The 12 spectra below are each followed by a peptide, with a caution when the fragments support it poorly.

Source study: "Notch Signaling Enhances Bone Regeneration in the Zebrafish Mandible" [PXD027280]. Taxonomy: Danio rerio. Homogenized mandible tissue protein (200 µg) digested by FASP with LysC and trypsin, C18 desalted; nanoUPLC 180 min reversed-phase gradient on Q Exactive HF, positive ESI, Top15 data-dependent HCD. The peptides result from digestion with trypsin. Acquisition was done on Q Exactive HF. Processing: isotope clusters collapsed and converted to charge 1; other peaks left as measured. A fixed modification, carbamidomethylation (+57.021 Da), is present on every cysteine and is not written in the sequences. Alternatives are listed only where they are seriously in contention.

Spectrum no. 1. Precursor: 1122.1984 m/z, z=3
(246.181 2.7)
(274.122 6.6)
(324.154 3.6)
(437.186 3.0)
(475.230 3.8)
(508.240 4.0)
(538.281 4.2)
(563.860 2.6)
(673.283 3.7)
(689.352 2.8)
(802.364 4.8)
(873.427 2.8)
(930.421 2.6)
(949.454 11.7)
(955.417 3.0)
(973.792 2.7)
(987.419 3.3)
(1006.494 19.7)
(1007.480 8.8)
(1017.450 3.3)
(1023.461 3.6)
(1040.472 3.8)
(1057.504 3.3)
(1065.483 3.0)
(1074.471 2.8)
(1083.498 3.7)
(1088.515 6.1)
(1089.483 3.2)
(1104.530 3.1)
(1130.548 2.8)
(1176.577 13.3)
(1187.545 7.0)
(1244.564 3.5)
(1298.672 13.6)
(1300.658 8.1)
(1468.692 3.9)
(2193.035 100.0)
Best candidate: EEDGEILNSLAPPETTFEQSGLGPGQEYEVK picked at isotope +1
P(correct): 60%
Alternatives: anything else 40%
Peak annotations: y2 at 246.18, int PPE at 324.15, y8(2+) at 475.23, y4 at 538.28, y8 at 949.45, b9 at 987.42, y9 at 1006.49, y20-NH3(2+) at 1088.52, y11 at 1176.58, y20 at 2193.04

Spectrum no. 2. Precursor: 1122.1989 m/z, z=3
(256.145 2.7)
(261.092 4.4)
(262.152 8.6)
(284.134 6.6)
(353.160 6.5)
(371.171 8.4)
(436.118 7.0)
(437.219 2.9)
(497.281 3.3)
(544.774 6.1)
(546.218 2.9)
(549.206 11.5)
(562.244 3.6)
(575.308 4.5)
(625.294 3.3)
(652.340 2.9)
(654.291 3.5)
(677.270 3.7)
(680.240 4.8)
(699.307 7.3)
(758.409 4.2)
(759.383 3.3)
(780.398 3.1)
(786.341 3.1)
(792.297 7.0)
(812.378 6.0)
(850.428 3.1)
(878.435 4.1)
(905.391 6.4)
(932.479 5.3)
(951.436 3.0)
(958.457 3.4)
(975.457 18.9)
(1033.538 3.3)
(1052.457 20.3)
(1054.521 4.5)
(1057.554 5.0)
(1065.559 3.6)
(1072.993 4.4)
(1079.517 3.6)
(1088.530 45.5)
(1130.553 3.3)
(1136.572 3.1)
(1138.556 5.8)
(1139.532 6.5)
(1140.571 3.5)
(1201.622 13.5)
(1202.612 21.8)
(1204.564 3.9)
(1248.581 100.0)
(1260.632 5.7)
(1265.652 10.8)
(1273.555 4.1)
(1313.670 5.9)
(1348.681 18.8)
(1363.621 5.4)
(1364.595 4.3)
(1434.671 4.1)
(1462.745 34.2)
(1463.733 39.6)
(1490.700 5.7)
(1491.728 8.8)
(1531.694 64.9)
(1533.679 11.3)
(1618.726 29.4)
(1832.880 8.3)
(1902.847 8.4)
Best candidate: RDPNTDIYILFNPWSPADPVFLDDEEER picked at isotope +1
P(correct): 99%
Theoretical neutral mass: 3362.5732 Da
Protein match: protein-glutamine gamma-glutamyltransferase (f13a1b, Q08CA3)
Position in protein: 192-219
Peak annotations: b5-NH3(2+) at 284.13, int PWS-H2O at 353.16, int PWS at 371.17, b9(2+) at 544.77, y4 at 562.24, int PWSPAD at 654.29, y5 at 677.27, b6 at 699.31, b13(2+) at 780.40, y6 at 792.30, b7 at 812.38, y7 at 905.39, y16(2+) at 951.44, b8 at 975.46, y8 at 1052.46, y18-H2O(2+) at 1072.99, b9 at 1088.53, b10 at 1201.62, y10 at 1248.58, b11 at 1348.68, y11 at 1363.62, b12 at 1462.75, y13 at 1531.69, y14 at 1618.73, b15 at 1832.88

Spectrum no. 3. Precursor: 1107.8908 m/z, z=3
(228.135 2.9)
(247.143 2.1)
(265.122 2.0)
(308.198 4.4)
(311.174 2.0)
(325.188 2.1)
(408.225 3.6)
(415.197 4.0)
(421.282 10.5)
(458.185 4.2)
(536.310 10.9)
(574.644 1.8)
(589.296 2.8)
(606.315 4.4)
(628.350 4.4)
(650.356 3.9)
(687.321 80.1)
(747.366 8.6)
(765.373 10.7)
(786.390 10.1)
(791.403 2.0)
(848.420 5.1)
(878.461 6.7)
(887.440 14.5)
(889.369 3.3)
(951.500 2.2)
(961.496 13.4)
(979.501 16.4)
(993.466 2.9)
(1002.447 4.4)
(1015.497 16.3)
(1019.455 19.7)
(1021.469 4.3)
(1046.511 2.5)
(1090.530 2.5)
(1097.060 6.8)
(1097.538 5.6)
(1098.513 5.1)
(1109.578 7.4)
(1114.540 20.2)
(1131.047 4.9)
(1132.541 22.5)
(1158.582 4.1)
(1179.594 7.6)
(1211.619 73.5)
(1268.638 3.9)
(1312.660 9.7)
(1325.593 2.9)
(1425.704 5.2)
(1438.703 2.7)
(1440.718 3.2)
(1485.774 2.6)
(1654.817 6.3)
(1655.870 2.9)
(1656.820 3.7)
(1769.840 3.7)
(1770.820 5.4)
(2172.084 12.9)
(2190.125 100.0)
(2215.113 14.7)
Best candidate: SGTTWMQNILPPLLN[+0.9840]GGDLTPVQTVPNWDR
P(correct): 90%
Theoretical neutral mass: 3320.6500 Da
Error: +0.2 ppm
Protein match: Sulfotransferase (sult2st3, A4FUP0)
Position in protein: 46-75
Peak annotations: int NI at 228.14, int LPP at 308.20, int VPN at 311.17, int PVQ at 325.19, int ILPP at 421.28, int PPLLN[+0.9840] at 536.31, y10(2+) at 606.32, y5 at 687.32, y6 at 786.39, y7 at 887.44, b9-NH3 at 1002.45, y8 at 1015.50, b9 at 1019.46, y9-NH3 at 1097.54, b10-H2O at 1114.54, b10 at 1132.54, y10 at 1211.62, y11 at 1312.66, y15 at 1654.82, y16 at 1769.84, y20-H2O at 2172.08, y20 at 2190.13

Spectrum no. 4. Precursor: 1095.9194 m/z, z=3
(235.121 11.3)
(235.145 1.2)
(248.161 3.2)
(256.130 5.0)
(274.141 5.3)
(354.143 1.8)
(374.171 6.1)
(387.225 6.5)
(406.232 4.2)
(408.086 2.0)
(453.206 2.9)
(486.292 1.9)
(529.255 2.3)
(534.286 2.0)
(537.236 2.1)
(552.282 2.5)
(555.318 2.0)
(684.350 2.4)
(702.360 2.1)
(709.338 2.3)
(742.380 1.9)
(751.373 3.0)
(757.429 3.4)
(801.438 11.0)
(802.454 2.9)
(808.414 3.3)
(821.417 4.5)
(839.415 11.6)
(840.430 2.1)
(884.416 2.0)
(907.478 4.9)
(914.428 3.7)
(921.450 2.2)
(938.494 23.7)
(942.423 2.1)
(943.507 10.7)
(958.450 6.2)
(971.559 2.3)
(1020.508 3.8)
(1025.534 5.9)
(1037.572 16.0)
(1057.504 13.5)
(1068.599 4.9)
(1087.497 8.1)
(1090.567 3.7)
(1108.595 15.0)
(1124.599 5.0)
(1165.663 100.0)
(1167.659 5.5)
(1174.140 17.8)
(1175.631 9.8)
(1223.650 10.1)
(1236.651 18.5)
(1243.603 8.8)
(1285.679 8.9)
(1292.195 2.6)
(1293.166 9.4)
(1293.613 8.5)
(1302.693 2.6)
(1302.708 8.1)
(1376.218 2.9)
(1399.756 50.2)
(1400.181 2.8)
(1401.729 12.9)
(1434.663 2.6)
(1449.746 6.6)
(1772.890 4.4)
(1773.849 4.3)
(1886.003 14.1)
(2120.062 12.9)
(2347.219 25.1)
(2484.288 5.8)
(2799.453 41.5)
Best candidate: SSVIVSEHVVAQYPFEIPHPPGIPAVQSATK picked at isotope +1
P(correct): 99%
Theoretical neutral mass: 3283.7241 Da
Protein match: Titin isoform X1 (ttn.2, A0AC58GHF7)
Position in protein: 21023-21053
Peak annotations: y2 at 248.16, b3-H2O at 256.13, b3 at 274.14, int SEH at 354.14, int PFE at 374.17, b4 at 387.23, y4 at 406.23, int VSEH at 453.21, b5 at 486.29, y5 at 534.29, int YPFE at 537.24, b6-H2O at 555.32, b7-H2O at 684.35, b7 at 702.36, y8 at 801.44, b8-H2O at 821.42, b8 at 839.42, b9 at 938.49, y18(2+) at 943.51, y10 at 971.56, b10 at 1037.57, y11 at 1068.60, b11 at 1108.60, y21(2+) at 1124.60, y12 at 1165.66, y22(2+) at 1174.14, y23(2+) at 1223.65, b12 at 1236.65, y13-NH3 at 1285.68, y24(2+) at 1292.20, y13 at 1302.71, b26(2+) at 1376.22, y14 at 1399.76, y27(2+) at 1449.75, b16 at 1772.89, b17 at 1886.00, b19 at 2120.06, y22 at 2347.22, b23 at 2484.29, y26 at 2799.45

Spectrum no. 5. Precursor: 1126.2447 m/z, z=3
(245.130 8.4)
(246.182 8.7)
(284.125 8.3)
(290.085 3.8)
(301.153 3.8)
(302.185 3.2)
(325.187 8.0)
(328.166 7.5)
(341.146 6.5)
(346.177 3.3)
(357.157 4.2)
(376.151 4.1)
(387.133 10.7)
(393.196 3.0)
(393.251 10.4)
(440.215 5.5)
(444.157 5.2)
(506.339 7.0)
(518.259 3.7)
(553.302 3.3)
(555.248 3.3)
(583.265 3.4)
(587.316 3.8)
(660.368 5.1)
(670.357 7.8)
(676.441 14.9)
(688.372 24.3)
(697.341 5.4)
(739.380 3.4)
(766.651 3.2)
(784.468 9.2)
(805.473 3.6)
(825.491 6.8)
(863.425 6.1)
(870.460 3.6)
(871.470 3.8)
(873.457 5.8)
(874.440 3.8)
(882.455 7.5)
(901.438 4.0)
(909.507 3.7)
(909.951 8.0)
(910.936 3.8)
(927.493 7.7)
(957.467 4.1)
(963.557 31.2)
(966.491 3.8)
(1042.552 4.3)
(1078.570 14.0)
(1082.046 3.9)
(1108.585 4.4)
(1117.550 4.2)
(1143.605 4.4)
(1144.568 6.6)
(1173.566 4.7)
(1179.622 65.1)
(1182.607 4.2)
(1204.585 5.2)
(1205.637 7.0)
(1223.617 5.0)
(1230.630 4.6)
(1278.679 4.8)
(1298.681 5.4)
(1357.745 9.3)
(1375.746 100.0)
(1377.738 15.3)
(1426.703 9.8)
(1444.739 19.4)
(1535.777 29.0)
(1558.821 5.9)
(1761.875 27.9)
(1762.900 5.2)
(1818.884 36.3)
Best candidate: GLPFTATPQDVLGFLGPECPVTDGTEGLLFVK picked at isotope +1
P(correct): 95%
Theoretical neutral mass: 3374.7108 Da
Protein match: Epithelial splicing regulatory protein 2 (esrp2, Q7ZVR8)
Position in protein: 331-362
Peak annotations: int PF at 245.13, y2 at 246.18, int GPE at 284.13, int PFT-H2O at 328.17, int PQD at 341.15, int PFT at 346.18, int CPV at 357.16, int PEC at 387.13, y3 at 393.25, int PQDV at 440.22, int GPEC at 444.16, y4 at 506.34, int PFTAT at 518.26, b6 at 587.32, a7 at 660.37, b7-H2O at 670.36, y6 at 676.44, b7 at 688.37, y7 at 805.47, y17-NH3(2+) at 901.44, y17(2+) at 909.95, y9 at 963.56, y18(2+) at 966.49, y10 at 1078.57, y11 at 1179.62, b12-NH3 at 1223.62, y12 at 1278.68, y13-H2O at 1357.75, y13 at 1375.75, b14 at 1444.74, y14 at 1535.78, y16 at 1761.88, y17 at 1818.88

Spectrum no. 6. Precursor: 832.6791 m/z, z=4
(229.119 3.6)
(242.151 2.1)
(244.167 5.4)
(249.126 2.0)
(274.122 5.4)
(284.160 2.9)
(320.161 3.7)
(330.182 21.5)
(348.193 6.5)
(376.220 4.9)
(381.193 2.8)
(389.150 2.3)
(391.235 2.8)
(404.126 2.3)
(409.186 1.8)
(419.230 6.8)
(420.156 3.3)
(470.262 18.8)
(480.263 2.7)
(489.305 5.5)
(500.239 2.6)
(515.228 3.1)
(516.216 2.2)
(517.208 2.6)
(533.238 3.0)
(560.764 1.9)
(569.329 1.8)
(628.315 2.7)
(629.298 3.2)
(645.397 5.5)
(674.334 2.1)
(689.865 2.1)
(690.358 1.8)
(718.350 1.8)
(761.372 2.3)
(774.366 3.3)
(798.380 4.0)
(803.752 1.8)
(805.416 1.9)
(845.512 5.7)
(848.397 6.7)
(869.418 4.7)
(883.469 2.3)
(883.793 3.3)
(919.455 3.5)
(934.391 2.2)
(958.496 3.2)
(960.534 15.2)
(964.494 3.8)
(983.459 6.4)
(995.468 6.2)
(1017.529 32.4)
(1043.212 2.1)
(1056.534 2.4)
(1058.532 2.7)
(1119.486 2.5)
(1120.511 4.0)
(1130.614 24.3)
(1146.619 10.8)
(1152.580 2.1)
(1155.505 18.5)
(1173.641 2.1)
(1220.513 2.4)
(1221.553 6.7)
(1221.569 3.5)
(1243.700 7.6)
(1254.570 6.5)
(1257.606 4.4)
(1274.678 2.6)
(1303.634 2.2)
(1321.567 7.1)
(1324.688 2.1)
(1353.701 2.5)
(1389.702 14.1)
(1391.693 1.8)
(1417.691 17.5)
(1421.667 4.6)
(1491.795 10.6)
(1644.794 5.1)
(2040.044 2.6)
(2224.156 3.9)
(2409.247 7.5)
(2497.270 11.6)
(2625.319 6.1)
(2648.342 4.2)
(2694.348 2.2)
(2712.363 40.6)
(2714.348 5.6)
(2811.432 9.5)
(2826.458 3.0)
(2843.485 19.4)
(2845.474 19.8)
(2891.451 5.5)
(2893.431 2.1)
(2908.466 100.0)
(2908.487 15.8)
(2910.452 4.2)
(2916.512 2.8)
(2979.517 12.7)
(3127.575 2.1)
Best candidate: VTFAPVSTDGQAQRPLQLPVTHNAYAELM[+15.9949]R picked at isotope +1
P(correct): 90%
Theoretical neutral mass: 3325.6877 Da
Protein match: Fibronectin (fn1b, A2CEW3)
Position in protein: 939-968
Peak annotations: int PVS at 284.16, int TFA at 320.16, b3-H2O at 330.18, b3 at 348.19, a4 at 391.24, b4 at 419.23, int PVSTD at 500.24, y9(2+) at 560.76, y6 at 798.38, y21(3+) at 803.75, y7-CH4SO at 805.42, y7 at 869.42, y8 at 983.46, y9 at 1120.51, y10 at 1221.57, y12-CH4SO at 1353.70, y12 at 1417.69, y19 at 2224.16, y21 at 2409.25, y23 at 2625.32, y24-CH4SO at 2648.34, y24-H2O at 2694.35, y24 at 2712.36, y25 at 2811.43, y26-NH3 at 2891.45, y26 at 2908.47, y27 at 2979.52

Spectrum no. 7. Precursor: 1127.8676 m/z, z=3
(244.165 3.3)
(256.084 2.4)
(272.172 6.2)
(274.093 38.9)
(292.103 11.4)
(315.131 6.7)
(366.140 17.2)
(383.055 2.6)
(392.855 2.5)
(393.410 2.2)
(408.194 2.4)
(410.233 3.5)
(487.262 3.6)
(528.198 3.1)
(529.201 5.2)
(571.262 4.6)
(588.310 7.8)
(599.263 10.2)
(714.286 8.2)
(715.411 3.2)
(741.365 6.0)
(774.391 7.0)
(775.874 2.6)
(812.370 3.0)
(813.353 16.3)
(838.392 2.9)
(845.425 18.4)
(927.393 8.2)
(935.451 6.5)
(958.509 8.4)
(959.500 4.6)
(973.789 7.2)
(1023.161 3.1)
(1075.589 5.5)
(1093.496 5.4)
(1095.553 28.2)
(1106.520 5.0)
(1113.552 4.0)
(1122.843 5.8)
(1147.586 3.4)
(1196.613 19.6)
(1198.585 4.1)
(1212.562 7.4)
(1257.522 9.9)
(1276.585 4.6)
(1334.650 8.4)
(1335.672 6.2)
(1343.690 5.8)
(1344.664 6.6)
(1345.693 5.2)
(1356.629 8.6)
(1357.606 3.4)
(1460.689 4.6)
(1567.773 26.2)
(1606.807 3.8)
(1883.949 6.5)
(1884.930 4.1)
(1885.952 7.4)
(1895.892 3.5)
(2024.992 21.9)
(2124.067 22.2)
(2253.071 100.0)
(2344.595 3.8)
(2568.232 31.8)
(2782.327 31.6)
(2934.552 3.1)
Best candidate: ANEFHDVNCAVVGVSVDSHFTHLAWTNTPR picked at isotope +1
P(correct): 98%
Theoretical neutral mass: 3379.5793 Da
Protein match: Thioredoxin-dependent peroxide reductase, mitochondrial (prdx3, Q5BJB9)
Position in protein: 114-143
Peak annotations: y2 at 272.17, b3 at 315.13, y4 at 487.26, int EFHD at 529.20, a5 at 571.26, y5 at 588.31, b5 at 599.26, b6 at 714.29, y6 at 774.39, y13-NH3(2+) at 775.87, b7 at 813.35, y7 at 845.43, b8 at 927.39, y8 at 958.51, y9 at 1095.55, y21(2+) at 1147.59, y10 at 1196.61, b11 at 1257.52, y11 at 1343.69, y13 at 1567.77, y18 at 2024.99, y19 at 2124.07, y23 at 2568.23, y25 at 2782.33

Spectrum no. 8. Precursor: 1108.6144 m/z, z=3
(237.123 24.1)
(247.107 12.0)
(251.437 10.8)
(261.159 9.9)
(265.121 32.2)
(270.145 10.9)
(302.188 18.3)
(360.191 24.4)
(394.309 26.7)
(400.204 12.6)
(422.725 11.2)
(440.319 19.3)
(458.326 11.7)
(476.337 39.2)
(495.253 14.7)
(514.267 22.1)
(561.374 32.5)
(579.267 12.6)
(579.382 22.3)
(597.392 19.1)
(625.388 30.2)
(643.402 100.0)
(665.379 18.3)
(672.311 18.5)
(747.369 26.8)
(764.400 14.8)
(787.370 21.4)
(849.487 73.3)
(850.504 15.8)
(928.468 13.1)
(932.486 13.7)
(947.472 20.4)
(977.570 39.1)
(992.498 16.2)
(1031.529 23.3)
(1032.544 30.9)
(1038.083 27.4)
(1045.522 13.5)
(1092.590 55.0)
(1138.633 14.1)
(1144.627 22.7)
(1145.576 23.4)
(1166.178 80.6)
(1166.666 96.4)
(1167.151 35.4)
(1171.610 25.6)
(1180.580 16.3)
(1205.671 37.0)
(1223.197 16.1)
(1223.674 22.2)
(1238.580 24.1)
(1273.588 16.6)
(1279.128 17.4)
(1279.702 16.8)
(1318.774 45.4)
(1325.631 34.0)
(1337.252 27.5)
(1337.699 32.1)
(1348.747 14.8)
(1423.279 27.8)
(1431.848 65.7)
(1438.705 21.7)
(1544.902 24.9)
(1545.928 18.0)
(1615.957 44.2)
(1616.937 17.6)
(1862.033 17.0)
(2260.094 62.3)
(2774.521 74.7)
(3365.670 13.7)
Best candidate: YTITATNNIGTVTEEVAIIILDKPGPPTGPVK picked at isotope +1
P(correct): 85%
Alternatives: anything else 15%
Theoretical neutral mass: 3321.8072 Da
Protein match: Titin isoform X1 (ttn.2, A0AC58GHF7)
Position in protein: 23080-23111
Peak annotations: a2 at 237.12, b2-H2O at 247.11, b2 at 265.12, b3-H2O at 360.19, b7-H2O at 747.37, y9 at 849.49, y10 at 977.57, b9 at 992.50, b10-H2O at 1031.53, y11 at 1092.59, y23(2+) at 1166.18, y12 at 1205.67, y25(2+) at 1279.70, y13 at 1318.77, y14 at 1431.85, y15 at 1544.90, y16 at 1615.96

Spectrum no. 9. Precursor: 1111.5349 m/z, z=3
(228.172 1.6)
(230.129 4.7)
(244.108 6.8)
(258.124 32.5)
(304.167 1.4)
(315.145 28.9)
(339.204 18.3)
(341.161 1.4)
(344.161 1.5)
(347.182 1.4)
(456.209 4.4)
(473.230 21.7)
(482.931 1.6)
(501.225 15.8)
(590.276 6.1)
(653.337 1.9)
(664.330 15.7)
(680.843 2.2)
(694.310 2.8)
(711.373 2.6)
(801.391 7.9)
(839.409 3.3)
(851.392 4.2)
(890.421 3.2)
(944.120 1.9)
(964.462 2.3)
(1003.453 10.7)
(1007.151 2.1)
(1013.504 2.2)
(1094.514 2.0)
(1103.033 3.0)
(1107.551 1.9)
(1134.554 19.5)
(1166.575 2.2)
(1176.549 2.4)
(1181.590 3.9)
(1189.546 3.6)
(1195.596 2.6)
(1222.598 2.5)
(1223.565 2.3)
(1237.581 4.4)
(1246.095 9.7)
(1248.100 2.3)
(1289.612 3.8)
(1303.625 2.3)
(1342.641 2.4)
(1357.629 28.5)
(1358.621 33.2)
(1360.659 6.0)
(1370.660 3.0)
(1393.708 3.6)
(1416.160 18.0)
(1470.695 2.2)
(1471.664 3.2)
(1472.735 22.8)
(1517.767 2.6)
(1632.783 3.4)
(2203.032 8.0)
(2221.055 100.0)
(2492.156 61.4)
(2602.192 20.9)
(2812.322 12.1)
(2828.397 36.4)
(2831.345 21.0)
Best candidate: AWGWPIQPNTEQNLSHLPAWSDHPVSQYA picked at isotope +3
P(correct): 85%
Alternatives: anything else 15%
Theoretical neutral mass: 3328.5690 Da
Peak annotations: a2 at 230.13, b2 at 258.12, b3 at 315.15, int PIQ at 339.20, int GWP at 341.16, a4 at 473.23, b4 at 501.23, y6 at 664.33, b6 at 711.37, y7 at 801.39, b7 at 839.41, y9 at 1003.45, b10-NH3 at 1134.55, y10 at 1189.55, y22-NH3(2+) at 1237.58, y22(2+) at 1246.10, y12 at 1357.63, y13 at 1470.70, y23-NH3 at 2602.19, y25-NH3 at 2812.32

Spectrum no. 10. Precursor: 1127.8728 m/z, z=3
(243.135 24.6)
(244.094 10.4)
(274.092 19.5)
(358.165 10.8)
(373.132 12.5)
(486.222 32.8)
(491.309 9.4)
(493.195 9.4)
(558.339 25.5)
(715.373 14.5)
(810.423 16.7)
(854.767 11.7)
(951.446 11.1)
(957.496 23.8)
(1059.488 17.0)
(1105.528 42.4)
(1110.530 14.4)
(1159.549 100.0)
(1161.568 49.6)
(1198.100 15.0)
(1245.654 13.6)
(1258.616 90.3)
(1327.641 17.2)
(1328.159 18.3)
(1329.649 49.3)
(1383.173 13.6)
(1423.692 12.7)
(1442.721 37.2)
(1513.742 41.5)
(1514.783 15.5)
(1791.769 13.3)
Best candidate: LEDQIEMEAISTQTDYALAVSDFHDLGNVR picked at isotope +1
P(correct): 80%
Alternatives: LEDQIEMEAISTQ[+0.9840]TDYALAVSDFHDLGNVR 10%
A deamidated peptide is hard to tell from a heavier isotope of the unmodified one.
Protein match: Uncharacterized protein col6a3 isoform X1 (col6a3, A0AC58GGD6)
Position in protein: 1764-1793
Peak annotations for the first candidate: b2 at 243.14, int DQ at 244.09, b3 at 358.17, b4 at 486.22, y5 at 558.34, y7 at 810.42, y8 at 957.50, y10 at 1159.55, y21(2+) at 1161.57, y11 at 1258.62, y12 at 1329.65, y13 at 1442.72

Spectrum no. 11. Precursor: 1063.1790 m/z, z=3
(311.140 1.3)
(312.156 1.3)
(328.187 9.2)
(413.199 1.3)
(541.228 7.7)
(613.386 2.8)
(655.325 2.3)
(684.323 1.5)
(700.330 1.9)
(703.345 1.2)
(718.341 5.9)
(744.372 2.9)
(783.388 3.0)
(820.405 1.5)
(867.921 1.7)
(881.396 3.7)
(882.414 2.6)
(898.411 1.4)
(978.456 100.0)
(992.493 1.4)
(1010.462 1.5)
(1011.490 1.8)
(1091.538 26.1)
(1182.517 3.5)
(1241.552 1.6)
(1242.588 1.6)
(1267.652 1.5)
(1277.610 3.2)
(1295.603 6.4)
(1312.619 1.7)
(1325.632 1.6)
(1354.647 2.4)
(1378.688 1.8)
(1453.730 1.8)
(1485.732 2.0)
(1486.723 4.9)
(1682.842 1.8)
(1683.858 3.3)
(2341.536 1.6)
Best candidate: DSTAFTLTSEEIPVDTTTSVIPPTSYEER picked at isotope +1
P(correct): 60%
Alternatives: anything else 40%
Peak annotations: int PVD at 312.16, b7-H2O at 718.34, y7 at 881.40, y8 at 978.46, y9 at 1091.54, b11 at 1182.52, b12 at 1295.60, y12 at 1378.69

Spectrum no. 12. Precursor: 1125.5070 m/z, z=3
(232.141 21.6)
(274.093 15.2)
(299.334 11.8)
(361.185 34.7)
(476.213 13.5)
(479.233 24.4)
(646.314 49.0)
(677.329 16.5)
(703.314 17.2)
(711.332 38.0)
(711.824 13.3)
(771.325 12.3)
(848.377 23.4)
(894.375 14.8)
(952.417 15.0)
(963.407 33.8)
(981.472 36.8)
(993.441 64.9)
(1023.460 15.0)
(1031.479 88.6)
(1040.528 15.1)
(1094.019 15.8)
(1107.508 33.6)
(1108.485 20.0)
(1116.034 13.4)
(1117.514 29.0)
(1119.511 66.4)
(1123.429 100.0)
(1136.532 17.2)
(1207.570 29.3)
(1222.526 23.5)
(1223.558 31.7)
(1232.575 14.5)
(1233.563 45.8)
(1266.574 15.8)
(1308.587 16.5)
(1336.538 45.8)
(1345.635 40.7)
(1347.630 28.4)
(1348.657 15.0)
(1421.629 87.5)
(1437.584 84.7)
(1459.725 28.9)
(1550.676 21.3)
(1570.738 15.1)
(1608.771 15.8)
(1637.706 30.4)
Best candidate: HYSYQNTVNSNLWESLTNVCDSDGLDEGR picked at isotope +1
P(correct): 90%
Theoretical neutral mass: 3372.4589 Da
Protein match: Aminopeptidase (erap1b, A0A8M1PE71)
Position in protein: 479-507
Peak annotations: y2 at 232.14, y3 at 361.19, y4 at 476.21, y6 at 646.31, b12(2+) at 711.33, y8 at 848.38, b7 at 894.38, y9 at 963.41, b8 at 993.44, b19-NH3(2+) at 1117.51, y10 at 1123.43, y12 at 1336.54, b12 at 1421.63, y13 at 1437.58, y14 at 1550.68, y15 at 1637.71